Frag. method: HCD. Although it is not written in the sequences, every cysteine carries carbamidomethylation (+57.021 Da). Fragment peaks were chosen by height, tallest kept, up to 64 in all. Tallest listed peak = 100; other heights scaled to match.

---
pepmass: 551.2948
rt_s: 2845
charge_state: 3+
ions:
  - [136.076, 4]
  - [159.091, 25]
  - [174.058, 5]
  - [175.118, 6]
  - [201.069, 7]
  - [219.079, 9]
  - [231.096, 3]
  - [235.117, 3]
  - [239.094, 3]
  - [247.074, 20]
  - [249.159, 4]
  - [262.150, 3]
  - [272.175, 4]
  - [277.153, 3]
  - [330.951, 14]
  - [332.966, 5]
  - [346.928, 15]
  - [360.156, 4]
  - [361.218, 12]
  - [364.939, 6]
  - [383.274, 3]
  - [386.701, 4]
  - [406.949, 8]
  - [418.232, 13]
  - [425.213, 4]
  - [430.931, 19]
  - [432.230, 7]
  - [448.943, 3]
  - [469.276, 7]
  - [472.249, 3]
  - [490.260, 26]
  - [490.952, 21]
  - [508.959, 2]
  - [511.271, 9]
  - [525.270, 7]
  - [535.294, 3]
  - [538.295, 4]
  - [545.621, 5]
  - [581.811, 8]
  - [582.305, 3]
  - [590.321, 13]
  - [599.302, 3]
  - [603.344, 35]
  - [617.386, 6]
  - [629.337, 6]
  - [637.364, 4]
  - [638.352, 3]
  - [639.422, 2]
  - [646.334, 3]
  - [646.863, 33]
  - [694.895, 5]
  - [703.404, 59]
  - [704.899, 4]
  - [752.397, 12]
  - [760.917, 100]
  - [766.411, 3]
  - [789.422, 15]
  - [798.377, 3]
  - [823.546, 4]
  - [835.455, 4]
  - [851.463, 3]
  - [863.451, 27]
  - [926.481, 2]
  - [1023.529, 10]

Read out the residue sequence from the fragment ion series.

The 3+ precursor ion, m/z 551.2948, has neutral mass 1650.863 Da.

Beginning at water plus a proton (19.018), read the y ions from the C-terminus:
y1 175.118: +156.100 = R
y2 262.150: +87.032 = S
y3 361.218: +99.068 = V
y4 490.260: +129.042 = E
y5 603.344: +113.084 = L/I
y6 789.422: +186.078 = W
y7 926.481: +137.059 = H
y8 1023.529: +97.048 = P
From the final y ion to the whole peptide (MH+): 628.34 = an unassigned stretch

b series, read from the N-terminus, beginning at a proton (1.007):
b2 247.074: +246.067 = tentatively D + M, order unknown
b3 360.156: +113.082 = L/I
b5 629.337: +269.181 = tentatively L/I + R, order unknown
b7 863.451: +234.114 = tentatively A + Y, or F + S, or H + P, order unknown

The steps fix [gap 246.067]L[gap 269.181]PHWLEVSR, where a mass stands for residues that they leave open. I and L are not distinguished.

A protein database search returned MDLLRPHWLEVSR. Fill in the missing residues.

MD accounts for the 246.067 gap (calc. 246.067).
LR accounts for the 269.181 gap (calc. 269.185).
Peptide mass: 1650.866 Da (calculated).

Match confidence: 0.99
Ion assignments:
175.118,y1
262.150,y2
361.218,y3
490.260,y4
603.344,y5
789.422,y6
926.481,y7
1023.529,y8
590.321,y9 2+
646.863,y10 2+
703.404,y11 2+
760.917,y12 2+
247.074,b2
360.156,b3
629.337,b5
863.451,b7
432.230,b7 2+
525.270,b8 2+
581.811,b9 2+
646.334,b10 2+
472.249,y4-H2O
386.701,y6-NH3 2+
638.352,y10-NH3 2+
694.895,y11-NH3 2+
752.397,y12-NH3 2+
219.079,a2
835.455,a7
545.621,precursor-NH3 3+
235.117,int. PH
383.274,int. LLR
159.091,imm W